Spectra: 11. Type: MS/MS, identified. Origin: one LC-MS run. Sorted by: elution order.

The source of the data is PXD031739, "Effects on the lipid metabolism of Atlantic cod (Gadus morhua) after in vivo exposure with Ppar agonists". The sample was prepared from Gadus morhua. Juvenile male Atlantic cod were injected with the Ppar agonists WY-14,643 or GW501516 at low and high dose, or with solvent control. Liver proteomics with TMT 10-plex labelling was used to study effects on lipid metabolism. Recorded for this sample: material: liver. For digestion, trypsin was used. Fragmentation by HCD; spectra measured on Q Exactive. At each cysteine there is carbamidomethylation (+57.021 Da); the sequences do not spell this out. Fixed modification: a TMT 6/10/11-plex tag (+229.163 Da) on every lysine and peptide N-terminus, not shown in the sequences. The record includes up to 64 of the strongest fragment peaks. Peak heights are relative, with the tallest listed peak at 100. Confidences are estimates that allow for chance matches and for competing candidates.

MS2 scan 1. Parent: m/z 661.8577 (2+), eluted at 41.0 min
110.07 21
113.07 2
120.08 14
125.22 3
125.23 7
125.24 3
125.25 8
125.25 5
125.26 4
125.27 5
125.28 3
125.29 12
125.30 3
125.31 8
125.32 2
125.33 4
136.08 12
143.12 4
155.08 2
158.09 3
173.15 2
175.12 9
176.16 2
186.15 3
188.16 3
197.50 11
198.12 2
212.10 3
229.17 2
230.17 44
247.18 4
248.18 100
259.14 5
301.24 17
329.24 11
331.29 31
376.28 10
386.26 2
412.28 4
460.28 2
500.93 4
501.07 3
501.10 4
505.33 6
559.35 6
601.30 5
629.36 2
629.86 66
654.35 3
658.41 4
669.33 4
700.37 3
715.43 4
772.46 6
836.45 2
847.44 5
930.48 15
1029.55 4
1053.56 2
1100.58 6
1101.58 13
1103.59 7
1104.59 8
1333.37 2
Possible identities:
1) VM(ox)FVGGPNTR [fairly high]
What each peak is: [(120.08, "imm. F"), (158.09, "y1-NH3"), (175.12, "y1"), (230.17, "intact tag"), (259.14, "y2-NH3"), (301.24, "a1"), (329.24, "b1"), (412.28, "b2-CH4SO"), (559.35, "b3-CH4SO"), (601.30, "y6"), (629.86, "precursor-CH4SO++"), (658.41, "b4-CH4SO"), (700.37, "y7"), (715.43, "b5-CH4SO"), (772.46, "b6-CH4SO"), (836.45, "b6"), (847.44, "y8"), (930.48, "y9-CH4SO")]

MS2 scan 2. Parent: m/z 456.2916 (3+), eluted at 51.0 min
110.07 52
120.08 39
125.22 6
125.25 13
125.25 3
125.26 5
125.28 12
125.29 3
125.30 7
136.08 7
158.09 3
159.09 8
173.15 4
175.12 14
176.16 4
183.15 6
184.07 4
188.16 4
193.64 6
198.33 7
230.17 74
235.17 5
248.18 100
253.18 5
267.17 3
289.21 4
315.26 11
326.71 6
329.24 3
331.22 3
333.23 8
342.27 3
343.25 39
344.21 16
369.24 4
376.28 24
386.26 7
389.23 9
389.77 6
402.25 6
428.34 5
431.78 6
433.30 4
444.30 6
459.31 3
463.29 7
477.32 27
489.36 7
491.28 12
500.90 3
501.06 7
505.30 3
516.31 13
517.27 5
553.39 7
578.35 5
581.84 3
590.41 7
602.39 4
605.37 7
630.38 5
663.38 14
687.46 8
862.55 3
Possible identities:
1) RFFPITK [high]
What each peak is: [(120.08, "imm. F"), (193.64, "b1++"), (230.17, "intact tag"), (267.17, "b2++"), (376.28, "y1"), (389.23, "b4++"), (459.31, "y2-H2O"), (477.32, "y2"), (516.31, "b2-NH3"), (590.41, "y3"), (663.38, "b3-NH3"), (687.46, "y4")]

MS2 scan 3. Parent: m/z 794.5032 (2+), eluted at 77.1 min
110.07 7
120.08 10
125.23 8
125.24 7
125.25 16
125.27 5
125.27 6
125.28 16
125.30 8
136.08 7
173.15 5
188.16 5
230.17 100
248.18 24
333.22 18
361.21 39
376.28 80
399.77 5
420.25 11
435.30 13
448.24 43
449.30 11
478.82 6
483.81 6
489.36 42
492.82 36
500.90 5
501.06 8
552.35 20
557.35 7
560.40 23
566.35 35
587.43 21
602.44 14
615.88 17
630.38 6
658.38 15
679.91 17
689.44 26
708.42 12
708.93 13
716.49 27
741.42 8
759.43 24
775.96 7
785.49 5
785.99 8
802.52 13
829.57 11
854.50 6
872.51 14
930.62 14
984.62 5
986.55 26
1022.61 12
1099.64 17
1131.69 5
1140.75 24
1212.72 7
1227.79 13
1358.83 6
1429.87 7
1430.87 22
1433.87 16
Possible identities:
1) MSPLTINLIK [fairly high]
What each peak is: [(230.17, "intact tag"), (333.22, "a1"), (361.21, "b1"), (376.28, "y1"), (420.25, "a2"), (448.24, "b2"), (489.36, "y2"), (602.44, "y3"), (630.38, "a4"), (658.38, "b4"), (716.49, "y4"), (741.42, "b5-H2O"), (759.43, "b5"), (785.49, "precursor-H2O++"), (785.99, "precursor-NH3++"), (829.57, "y5"), (854.50, "b6-H2O"), (872.51, "b6"), (930.62, "y6"), (986.55, "b7"), (1099.64, "b8"), (1140.75, "y8"), (1212.72, "b9"), (1227.79, "y9")]
Likely co-fragmented peptide: KPNVSFVQGYIEALK, 3+, precursor 794.14. Ions: y3 560.40, y4 689.44, y5 802.52, b5 984.62, y7 1022.61, b6 1131.69, b8 1358.83

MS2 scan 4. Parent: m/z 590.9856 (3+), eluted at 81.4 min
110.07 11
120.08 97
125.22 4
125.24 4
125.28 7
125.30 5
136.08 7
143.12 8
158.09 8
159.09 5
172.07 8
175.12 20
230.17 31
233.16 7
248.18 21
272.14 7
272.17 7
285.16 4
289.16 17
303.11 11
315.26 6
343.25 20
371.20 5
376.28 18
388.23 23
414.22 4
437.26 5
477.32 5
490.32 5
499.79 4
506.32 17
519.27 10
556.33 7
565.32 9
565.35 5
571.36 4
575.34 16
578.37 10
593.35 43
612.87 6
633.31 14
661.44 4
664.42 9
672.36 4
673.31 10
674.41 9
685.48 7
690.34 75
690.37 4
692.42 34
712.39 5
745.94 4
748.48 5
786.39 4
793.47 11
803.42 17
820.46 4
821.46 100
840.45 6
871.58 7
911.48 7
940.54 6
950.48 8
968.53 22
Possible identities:
1) LYSVEFLGNMVGGR [high]
What each peak is: [(120.08, "imm. F"), (136.08, "imm. Y"), (158.09, "y1-NH3"), (172.07, "int GN"), (175.12, "y1"), (230.17, "intact tag"), (272.14, "y3-NH3"), (285.16, "int LGN"), (289.16, "y3"), (303.11, "int GNM"), (315.26, "a1"), (343.25, "b1"), (371.20, "y4-NH3"), (388.23, "y4"), (506.32, "b2"), (519.27, "y5"), (565.35, "a3"), (575.34, "b3-H2O"), (593.35, "b3"), (633.31, "y6"), (664.42, "a4"), (673.31, "y7-NH3"), (674.41, "b4-H2O"), (690.34, "y7"), (692.42, "b4"), (786.39, "y8-NH3"), (793.47, "a5"), (803.42, "y8"), (821.46, "b5"), (940.54, "a6"), (950.48, "y9"), (968.53, "b6")]

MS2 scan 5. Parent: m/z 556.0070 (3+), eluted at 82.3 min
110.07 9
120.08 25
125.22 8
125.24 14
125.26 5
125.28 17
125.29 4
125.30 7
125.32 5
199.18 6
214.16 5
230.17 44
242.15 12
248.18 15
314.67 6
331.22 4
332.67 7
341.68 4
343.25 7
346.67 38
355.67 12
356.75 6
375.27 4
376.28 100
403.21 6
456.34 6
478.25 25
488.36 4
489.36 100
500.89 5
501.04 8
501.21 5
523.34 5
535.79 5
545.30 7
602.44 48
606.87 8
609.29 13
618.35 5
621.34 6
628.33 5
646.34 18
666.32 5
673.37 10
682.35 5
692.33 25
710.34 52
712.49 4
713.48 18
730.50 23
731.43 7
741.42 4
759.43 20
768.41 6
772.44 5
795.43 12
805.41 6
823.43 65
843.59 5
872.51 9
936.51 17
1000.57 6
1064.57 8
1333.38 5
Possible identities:
1) TM(ox)MTLLQLLK [high]
What each peak is: [(214.16, "int LQ-CO"), (230.17, "intact tag"), (242.15, "int LQ"), (331.22, "b1"), (376.28, "y1"), (478.25, "b2"), (489.36, "y2"), (545.30, "b3-CH4SO"), (602.44, "y3"), (609.29, "b3"), (646.34, "b4-CH4SO"), (682.35, "a4"), (692.33, "b4-H2O"), (710.34, "b4"), (712.49, "y4-H2O"), (713.48, "y4-NH3"), (730.50, "y4"), (759.43, "b5-CH4SO"), (795.43, "a5"), (805.41, "b5-H2O"), (823.43, "b5"), (843.59, "y5"), (872.51, "b6-CH4SO"), (936.51, "b6"), (1000.57, "b7-CH4SO"), (1064.57, "b7")]

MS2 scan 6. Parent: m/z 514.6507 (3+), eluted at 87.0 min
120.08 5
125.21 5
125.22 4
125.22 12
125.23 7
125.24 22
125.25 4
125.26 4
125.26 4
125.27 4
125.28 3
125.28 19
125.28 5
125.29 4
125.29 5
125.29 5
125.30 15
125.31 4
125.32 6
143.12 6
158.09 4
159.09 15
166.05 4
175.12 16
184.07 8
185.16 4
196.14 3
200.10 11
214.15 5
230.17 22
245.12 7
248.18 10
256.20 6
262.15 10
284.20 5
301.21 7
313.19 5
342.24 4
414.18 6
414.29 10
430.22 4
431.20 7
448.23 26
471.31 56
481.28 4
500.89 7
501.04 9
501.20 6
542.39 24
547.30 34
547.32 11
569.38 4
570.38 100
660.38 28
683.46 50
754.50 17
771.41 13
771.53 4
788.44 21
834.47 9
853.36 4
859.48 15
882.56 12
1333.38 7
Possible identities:
1) ALGVLAQLVWSR [high]
What each peak is: [(158.09, "y1-NH3"), (159.09, "imm. W"), (175.12, "y1"), (200.10, "int AQ"), (230.17, "intact tag"), (245.12, "y2-NH3"), (262.15, "y2"), (284.20, "int VLA"), (301.21, "b1"), (313.19, "int LAQ"), (414.29, "b2"), (430.22, "y3-H2O"), (431.20, "y3-NH3"), (448.23, "y3"), (471.31, "b3"), (542.39, "a4"), (547.30, "y4"), (570.38, "b4"), (660.38, "y5"), (683.46, "b5"), (754.50, "b6"), (771.41, "y6-NH3"), (788.44, "y6"), (859.48, "y7"), (882.56, "b7")]

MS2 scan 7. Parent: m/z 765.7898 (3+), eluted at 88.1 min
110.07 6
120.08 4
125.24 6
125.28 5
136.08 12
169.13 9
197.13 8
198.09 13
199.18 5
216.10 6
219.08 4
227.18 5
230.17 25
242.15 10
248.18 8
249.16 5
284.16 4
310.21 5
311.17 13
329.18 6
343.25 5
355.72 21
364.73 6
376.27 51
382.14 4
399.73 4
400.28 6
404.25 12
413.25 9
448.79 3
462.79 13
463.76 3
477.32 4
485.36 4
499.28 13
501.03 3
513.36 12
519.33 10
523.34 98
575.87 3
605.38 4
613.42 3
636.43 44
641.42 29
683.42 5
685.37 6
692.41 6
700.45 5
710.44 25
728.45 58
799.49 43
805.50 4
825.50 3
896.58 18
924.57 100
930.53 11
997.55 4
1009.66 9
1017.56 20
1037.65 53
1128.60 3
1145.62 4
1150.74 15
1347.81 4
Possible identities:
1) LGLQSPVILQSMYIFK [high]
What each peak is: [(120.08, "imm. F"), (136.08, "imm. Y"), (169.13, "int PV-CO"), (197.13, "int PV"), (198.09, "int QS-H2O"), (199.18, "int IL-CO"), (216.10, "int QS"), (219.08, "int SM"), (227.18, "int IL"), (230.17, "intact tag"), (242.15, "int LQ"), (284.16, "int SPV"), (310.21, "int PVI"), (311.17, "int LQS-H2O"), (329.18, "int LQS"), (343.25, "b1"), (376.27, "y1"), (382.14, "int SMY"), (400.28, "b2"), (485.36, "a3"), (513.36, "b3"), (523.34, "y2"), (613.42, "a4"), (636.43, "y3"), (641.42, "b4"), (700.45, "a5"), (710.44, "b5-H2O"), (728.45, "b5"), (799.49, "y4"), (825.50, "b6"), (896.58, "a7"), (924.57, "b7"), (930.53, "y5"), (1009.66, "a8"), (1017.56, "y6"), (1037.65, "b8"), (1128.60, "y7-NH3"), (1145.62, "y7"), (1150.74, "b9"), (1347.81, "b11-H2O")]

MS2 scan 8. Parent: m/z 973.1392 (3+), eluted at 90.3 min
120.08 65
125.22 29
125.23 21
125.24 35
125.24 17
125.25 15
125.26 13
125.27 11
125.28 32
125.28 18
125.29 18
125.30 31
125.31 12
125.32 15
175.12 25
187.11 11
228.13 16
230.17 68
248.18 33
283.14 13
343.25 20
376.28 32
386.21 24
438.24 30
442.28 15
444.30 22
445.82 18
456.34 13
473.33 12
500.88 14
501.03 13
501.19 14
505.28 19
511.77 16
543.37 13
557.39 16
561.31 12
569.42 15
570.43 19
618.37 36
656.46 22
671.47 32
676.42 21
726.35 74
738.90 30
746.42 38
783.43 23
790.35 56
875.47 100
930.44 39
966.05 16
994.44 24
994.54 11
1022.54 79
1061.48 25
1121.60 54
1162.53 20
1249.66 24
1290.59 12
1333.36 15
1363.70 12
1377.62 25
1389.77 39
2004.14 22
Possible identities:
1) SSTLQEFVQNLSQTMGFPQDQM(ox)R [high]
What each peak is: [(120.08, "imm. F"), (175.12, "y1"), (230.17, "intact tag"), (386.21, "y3-CH4SO"), (505.28, "b3"), (618.37, "b4"), (726.35, "y6-CH4SO"), (746.42, "b5"), (790.35, "y6"), (875.47, "b6"), (930.44, "y8-CH4SO"), (994.44, "y8"), (994.54, "a7"), (1022.54, "b7"), (1061.48, "y9-CH4SO"), (1121.60, "b8"), (1162.53, "y10-CH4SO"), (1249.66, "b9"), (1290.59, "y11-CH4SO"), (1363.70, "b10"), (1377.62, "y12-CH4SO")]

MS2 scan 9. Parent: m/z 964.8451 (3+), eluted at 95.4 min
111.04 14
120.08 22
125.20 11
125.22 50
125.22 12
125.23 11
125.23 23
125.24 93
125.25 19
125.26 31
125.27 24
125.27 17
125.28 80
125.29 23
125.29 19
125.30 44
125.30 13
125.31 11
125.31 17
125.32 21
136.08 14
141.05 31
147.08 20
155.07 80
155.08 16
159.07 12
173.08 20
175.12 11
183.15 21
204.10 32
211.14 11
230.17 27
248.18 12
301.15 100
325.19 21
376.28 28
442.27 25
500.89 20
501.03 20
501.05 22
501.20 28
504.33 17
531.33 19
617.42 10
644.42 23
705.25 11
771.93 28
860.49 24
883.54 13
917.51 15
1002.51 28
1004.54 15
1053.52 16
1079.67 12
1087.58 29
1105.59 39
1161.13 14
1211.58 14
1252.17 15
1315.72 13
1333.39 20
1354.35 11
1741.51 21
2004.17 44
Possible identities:
1) STLITDGSTPINLFTTASGLMGALPGQ [fairly high]
What each peak is: [(120.08, "imm. F"), (147.08, "y1"), (204.10, "y2"), (230.17, "intact tag"), (301.15, "y3"), (325.19, "int PIN"), (531.33, "b3"), (644.42, "b4"), (860.49, "b6"), (917.51, "b7"), (1004.54, "b8"), (1087.58, "b9-H2O"), (1105.59, "b9"), (1315.72, "b11")]

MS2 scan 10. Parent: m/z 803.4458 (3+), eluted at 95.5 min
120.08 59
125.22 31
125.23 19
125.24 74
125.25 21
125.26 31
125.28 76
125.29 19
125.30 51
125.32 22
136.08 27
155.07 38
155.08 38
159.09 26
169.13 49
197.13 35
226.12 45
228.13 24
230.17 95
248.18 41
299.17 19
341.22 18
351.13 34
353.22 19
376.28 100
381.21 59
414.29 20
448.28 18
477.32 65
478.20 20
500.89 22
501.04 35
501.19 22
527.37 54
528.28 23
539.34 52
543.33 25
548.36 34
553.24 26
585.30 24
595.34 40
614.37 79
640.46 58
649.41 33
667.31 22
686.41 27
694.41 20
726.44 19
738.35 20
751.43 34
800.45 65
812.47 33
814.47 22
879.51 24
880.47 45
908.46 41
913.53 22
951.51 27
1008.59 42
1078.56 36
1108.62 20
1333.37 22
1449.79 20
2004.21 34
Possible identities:
1) FAFVGEAPGPVDIMYLILAR [fairly high]
What each peak is: [(120.08, "imm. F"), (136.08, "imm. Y"), (230.17, "intact tag"), (448.28, "b2"), (595.34, "b3"), (694.41, "b4"), (751.43, "b5"), (879.51, "y7"), (880.47, "b6"), (951.51, "b7")]

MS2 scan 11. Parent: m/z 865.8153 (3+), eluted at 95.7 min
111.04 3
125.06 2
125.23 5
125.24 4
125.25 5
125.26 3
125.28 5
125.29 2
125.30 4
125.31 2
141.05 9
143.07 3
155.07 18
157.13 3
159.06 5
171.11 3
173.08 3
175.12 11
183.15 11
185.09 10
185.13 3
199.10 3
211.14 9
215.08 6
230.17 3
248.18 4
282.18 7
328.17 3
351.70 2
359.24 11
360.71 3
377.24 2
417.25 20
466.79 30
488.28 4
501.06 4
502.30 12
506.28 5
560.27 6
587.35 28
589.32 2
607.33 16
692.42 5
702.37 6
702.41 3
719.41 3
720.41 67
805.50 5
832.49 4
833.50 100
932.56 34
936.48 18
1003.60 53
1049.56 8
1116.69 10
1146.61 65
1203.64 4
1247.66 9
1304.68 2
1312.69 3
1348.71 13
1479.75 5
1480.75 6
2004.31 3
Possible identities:
1) FETLIVALMTTPLAYDVEALR [high]
What each peak is: [(157.13, "int AL-CO"), (171.11, "int VA"), (175.12, "y1"), (183.15, "int PL-CO"), (185.13, "int AL"), (211.14, "int PL"), (230.17, "intact tag"), (282.18, "int PLA"), (359.24, "y3"), (377.24, "b1"), (488.28, "y4"), (506.28, "b2"), (560.27, "int PLAYD"), (587.35, "y5"), (589.32, "b3-H2O"), (607.33, "b3"), (692.42, "a4"), (702.37, "y6"), (720.41, "b4"), (805.50, "a5"), (833.50, "b5"), (932.56, "b6"), (936.48, "y8"), (1003.60, "b7"), (1049.56, "y9"), (1116.69, "b8"), (1146.61, "y10"), (1247.66, "y11"), (1348.71, "y12"), (1479.75, "y13"), (1480.75, "y13 isotope")]